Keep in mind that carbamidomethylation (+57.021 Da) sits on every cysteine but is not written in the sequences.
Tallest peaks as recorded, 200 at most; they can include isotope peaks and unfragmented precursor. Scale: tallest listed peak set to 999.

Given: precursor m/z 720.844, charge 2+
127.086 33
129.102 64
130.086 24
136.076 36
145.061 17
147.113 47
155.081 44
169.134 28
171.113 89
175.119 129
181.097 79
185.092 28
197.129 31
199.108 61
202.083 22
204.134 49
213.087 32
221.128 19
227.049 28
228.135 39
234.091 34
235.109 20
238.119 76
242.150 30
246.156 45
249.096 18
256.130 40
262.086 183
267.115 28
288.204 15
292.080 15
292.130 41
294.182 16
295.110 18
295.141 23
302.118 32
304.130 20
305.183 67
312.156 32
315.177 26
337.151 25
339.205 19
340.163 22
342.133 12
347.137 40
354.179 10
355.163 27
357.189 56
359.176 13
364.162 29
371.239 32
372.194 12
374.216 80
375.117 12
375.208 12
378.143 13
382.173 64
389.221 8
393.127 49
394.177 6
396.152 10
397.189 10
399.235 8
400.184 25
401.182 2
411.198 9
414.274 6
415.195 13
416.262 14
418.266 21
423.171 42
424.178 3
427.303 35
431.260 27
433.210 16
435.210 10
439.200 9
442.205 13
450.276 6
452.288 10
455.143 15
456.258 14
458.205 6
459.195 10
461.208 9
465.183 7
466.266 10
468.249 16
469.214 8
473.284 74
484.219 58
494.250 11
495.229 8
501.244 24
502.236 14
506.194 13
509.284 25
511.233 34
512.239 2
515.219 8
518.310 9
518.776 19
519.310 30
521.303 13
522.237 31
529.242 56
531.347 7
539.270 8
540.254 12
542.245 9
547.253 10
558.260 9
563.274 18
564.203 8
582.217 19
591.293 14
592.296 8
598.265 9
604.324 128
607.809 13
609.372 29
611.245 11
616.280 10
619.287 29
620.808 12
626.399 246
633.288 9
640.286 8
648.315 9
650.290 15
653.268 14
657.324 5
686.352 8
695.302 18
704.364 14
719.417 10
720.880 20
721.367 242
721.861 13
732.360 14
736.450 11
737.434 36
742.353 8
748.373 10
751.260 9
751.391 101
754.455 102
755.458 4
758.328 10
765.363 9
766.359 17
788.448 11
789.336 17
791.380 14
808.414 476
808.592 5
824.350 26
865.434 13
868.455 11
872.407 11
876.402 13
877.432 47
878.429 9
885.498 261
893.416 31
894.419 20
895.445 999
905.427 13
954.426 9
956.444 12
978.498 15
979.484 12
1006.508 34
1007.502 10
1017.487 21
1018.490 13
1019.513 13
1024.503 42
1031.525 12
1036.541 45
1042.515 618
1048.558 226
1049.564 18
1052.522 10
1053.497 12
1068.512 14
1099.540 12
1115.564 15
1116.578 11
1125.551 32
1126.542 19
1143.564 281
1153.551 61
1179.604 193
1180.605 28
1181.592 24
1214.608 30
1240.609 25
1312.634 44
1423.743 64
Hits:
#1 TCMYMQPLQLR	99%
Modifications: only the fixed ones | Chemical formula: C61H101N17O17S3 | Calculated monoisotopic mass: 1439.6723 Da | Explained intensity: 21% | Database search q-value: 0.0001 | Precursor neutral mass: 1439.673 Da | Order not shown by the fragments: T1-C2, P7-L8
Peak annotations:
| m/z | ion |
|---|---|
| 136.076 | imm(Y) |
| 175.119 | y1 |
| 234.091 | a2 |
| 262.086 | b2 |
| 288.204 | y2 |
| 339.205 | internal QPL |
| 375.117 | b3-H2O |
| 393.127 | b3 |
| 399.235 | y3-NH3 |
| 416.262 | y3 |
| 423.171 | internal YMQ |
| 424.178 | internal YMQ isotope |
| 452.288 | internal PLQL |
| 455.143 | internal CMY |
| 609.372 | y5-NH3 |
| 626.399 | y5 |
| 737.434 | y6-NH3 |
| 754.455 | y6 |
| 755.458 | y6 isotope |
| 885.498 | y7 |
| 1048.558 | y8 |
| 1049.564 | y8 isotope |
| 1179.604 | y9 |
| 1180.605 | y9 isotope |
Another precursor seems to contribute: SGGPTFSGFMVQAR [z=2] - b2 145.061, b3 202.083, y2 246.156, y3 374.216, b5 400.184, y4 473.284, b6 547.253, y5 604.324, y6 751.391, y7 808.414, y8 895.445, y9 1042.515, y10 1143.564, y11 1240.609

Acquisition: The study traces how sperm conjugation evolved across arthropods and uses comparative proteomics of spermatostyles (sperm conjugate structures) from true bugs to test for molecular convergence with beetles. Spermatostyles pooled from several males were prepared in two replicate samples per species, each split into four gel slices. Recorded for this sample: organism: Cuerna striata; material: spermatostyles (pooled from several males); extract: SDS-PAGE gel slice, in-gel tryptic digest; fraction: gel slice 3. The protein sample was treated with trypsin for digestion. These spectra were measured on Orbitrap Fusion Lumos.